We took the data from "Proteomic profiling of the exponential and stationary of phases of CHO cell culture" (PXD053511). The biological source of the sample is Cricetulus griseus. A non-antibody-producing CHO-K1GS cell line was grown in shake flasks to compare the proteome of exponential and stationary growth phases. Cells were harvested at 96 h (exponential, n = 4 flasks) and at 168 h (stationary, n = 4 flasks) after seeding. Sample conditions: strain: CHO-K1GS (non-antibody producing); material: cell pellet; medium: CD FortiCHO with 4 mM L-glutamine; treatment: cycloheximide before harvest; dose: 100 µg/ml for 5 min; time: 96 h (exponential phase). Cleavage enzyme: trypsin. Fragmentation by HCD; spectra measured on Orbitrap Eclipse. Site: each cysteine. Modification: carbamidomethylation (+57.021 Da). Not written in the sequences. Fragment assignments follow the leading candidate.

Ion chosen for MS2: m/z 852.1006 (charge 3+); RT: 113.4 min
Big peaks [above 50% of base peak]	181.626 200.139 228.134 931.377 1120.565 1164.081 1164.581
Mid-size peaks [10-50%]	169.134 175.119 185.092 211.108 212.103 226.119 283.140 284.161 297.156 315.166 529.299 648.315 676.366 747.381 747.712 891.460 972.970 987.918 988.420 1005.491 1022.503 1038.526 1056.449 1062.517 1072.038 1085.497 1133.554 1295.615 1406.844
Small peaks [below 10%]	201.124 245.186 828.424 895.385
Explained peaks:
y(5)	529.299
y(6)	676.366
y(8)	891.460
y(9)	1038.526
y(17) 2+	972.970
y(18) 2+	1022.503
y(19) 2+	1072.038
y(20) 2+	1120.565
y(20) 3+	747.381
y(21) 2+	1164.081
b(2)	228.134
b(3)	315.166
b(2)-NH3	211.108
b(3)-H2O	297.156
a(2)	200.139
SP internal	185.092
LS internal	201.124
SPV internal	284.161
y(20) 3+ isotope	747.712
y(21) 2+ isotope	1164.581
Best match: NLSPVVSNELLEQAFSQFGPVEK plus a sodium ion in place of a proton (+21.982 Da), site not determined
Reliability: tentative
Precursor neutral mass: 2553.280 Da